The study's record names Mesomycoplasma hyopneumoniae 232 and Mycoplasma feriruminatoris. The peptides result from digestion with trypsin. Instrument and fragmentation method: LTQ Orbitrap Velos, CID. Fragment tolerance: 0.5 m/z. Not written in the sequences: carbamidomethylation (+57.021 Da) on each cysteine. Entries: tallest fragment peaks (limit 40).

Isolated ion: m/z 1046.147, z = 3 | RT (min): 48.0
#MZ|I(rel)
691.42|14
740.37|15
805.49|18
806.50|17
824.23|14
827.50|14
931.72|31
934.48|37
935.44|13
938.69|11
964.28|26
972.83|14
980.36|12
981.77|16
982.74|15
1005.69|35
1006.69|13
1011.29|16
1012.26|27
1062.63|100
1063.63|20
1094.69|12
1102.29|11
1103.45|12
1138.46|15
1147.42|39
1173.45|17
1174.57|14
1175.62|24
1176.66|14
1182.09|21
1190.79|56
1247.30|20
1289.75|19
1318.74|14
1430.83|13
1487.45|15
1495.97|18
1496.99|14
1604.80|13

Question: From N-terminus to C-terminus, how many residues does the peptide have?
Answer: A total of 29 residues.

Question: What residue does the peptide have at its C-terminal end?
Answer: Lysine (K).

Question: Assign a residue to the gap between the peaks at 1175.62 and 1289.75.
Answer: Gap 114.13: asparagine (N), residue mass 114.04.

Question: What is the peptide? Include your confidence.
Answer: LTNNSNLSSENTSQNNENLGAENSENTIK [firm, 99%]

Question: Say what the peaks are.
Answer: y10 1062.63 | y22++ 1190.79 | y21++ 1147.42 | y8 934.48 | y9 1005.69 | y17++ 931.72 | y11 1175.62 | y23++ 1247.30 | y10 isotope 1063.63 | y12 1289.75 | b28++ 1495.97 | y7 805.49 | b18++ 981.77 | b7-NH3 740.37 | y15++ 824.23 | b8-NH3 827.50 | y6 691.42 | y11 isotope 1176.66 | y9 isotope 1006.69 | y8 isotope 935.44 | b15 1604.80 | y20++ 1103.45 | y20-H2O++ 1094.69 | b21++ 1102.29

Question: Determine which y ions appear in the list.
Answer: y6, y7, y8, y9, y10, y11, y12, y15, y17, y20, y21, y22 and y23.

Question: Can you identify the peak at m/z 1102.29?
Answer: The ion at m/z 1102.29 is b21++, corresponding to the first 21 residues (LTNNSNLSSENTSQNNENLGA), charge 2+.